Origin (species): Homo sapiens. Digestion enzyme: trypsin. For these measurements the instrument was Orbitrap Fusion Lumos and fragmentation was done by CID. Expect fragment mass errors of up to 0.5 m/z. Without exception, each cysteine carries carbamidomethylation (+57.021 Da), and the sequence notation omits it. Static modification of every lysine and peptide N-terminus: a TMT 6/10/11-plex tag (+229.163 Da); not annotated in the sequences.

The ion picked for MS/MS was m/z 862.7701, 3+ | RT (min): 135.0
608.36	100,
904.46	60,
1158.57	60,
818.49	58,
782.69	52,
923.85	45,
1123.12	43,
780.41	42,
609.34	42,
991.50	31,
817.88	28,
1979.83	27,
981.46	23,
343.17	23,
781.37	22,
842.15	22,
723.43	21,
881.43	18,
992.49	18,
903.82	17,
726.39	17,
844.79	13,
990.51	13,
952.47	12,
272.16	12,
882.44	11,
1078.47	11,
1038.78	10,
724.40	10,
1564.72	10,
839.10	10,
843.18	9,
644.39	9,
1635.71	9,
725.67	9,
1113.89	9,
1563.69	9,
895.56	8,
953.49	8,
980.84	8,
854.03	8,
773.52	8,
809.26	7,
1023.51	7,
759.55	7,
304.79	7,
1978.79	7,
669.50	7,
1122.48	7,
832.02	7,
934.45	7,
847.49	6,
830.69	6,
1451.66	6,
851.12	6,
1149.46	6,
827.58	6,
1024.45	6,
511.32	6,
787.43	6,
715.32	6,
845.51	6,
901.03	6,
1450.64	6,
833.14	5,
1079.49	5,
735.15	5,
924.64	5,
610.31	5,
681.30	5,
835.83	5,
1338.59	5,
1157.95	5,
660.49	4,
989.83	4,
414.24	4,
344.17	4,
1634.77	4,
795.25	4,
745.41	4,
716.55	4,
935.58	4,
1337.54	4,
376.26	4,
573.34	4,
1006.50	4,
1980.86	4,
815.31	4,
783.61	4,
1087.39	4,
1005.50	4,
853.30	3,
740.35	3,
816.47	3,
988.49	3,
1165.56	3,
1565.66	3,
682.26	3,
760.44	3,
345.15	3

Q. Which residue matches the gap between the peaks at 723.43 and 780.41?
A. The gap equals 56.98 and corresponds to glycine (G), which has a residue mass of 57.02.

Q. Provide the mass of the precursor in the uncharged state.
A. The m/z less the proton mass (1.00728), all multiplied by 3, is 2585.288 Da.

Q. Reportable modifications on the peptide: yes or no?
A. No, nothing to report.

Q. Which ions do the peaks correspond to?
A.
ion	m/z
y2	272.16
y6 2+	304.79
y3	343.17
y5	511.32
y6	608.36
y6 isotope	609.34
b4	644.39
y7	723.43
y7 isotope	724.40
b12 2+	725.67
b5	759.55
b5 isotope	760.44
b13-H2O 2+	773.52
y8	780.41
y8 isotope	781.37
b13 2+	782.69
b14 2+	817.88
y9	881.43
y9 isotope	882.44
b16 2+	903.82
y10-H2O	934.45
y10-H2O isotope	935.58
y10	952.47
y10 isotope	953.49
b18-H2O 2+ or b18-NH3 2+	981.46
b7	991.50
b7 isotope	992.49
y11-H2O	1005.50
y11-NH3	1006.50
y11	1023.51
b19 2+	1038.78
b21 2+	1122.48
b9	1165.56
b11	1337.54
b12	1450.64
b12 isotope	1451.66
b13	1563.69
b13 isotope	1564.72
b14	1634.77

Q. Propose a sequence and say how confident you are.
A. ALTEDTMSSGDLLAATGDPPAAPR
Estimated confidence: secure

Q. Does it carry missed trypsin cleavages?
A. Zero.